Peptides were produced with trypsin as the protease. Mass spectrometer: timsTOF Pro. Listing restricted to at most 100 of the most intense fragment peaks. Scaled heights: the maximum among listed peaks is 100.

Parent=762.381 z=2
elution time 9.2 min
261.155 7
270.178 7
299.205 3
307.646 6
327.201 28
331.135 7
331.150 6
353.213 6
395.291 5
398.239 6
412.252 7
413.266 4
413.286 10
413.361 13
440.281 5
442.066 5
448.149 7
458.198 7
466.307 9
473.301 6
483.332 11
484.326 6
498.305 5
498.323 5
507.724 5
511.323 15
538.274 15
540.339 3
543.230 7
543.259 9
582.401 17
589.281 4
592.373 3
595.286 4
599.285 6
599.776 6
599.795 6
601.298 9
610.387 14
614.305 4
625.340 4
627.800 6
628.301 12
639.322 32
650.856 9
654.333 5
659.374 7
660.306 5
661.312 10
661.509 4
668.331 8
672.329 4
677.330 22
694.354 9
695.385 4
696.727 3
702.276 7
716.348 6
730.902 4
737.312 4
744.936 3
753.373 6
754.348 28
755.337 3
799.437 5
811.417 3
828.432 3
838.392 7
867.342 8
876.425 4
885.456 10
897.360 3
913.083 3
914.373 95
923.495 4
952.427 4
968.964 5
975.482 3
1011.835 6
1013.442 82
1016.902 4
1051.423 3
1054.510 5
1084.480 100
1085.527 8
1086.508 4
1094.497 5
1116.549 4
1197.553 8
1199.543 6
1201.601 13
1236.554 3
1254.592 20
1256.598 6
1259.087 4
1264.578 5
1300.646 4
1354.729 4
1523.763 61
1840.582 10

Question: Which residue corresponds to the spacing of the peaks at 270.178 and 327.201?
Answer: Difference 57.023, in line with glycine (G) (residue mass 57.021).

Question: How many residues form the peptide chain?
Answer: A total of 14 residues.

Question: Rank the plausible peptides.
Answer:
#1 GLVGLAVC[Carbamidomethyl]DTPHER, probability 99%

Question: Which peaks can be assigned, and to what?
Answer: 1084.480 = y9 | 914.373 = y7 | 1013.442 = y8 | 1523.763 = p | 639.322 = y5 | 754.348 = y6 | 327.201 = b4 | 677.330 = y12²⁺ | 1254.592 = y11 | 511.323 = b6 | 538.274 = y4 | 610.387 = b7 | 885.456 = b9 | 668.331 = y12-H2O²⁺ | 1197.553 = y10 | 270.178 = b3 | 753.373 = p-H2O²⁺ | 627.800 = y11²⁺ | 599.285 = y10²⁺ | 440.281 = b5 | 737.312 = y6-NH3 | 299.205 = a4 | 897.360 = y7-NH3 | 592.373 = b7-H2O

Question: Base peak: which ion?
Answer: mz=1084.480; ion=y9; description=the last 9 residues (AVCDTPHER), charge 1+

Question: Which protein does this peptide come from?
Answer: NADH dehydrogenase [ubiquinone] 1 alpha subcomplex subunit 5 (Ndufa5, Q9CPP6), residues 10 to 23.

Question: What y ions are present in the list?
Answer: y4, y5, y6, y7, y8, y9, y10, y11 and y12.

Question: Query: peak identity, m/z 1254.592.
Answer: That peak, m/z 1254.592, is y11: the last 11 residues (GLAVCDTPHER), charge 1+.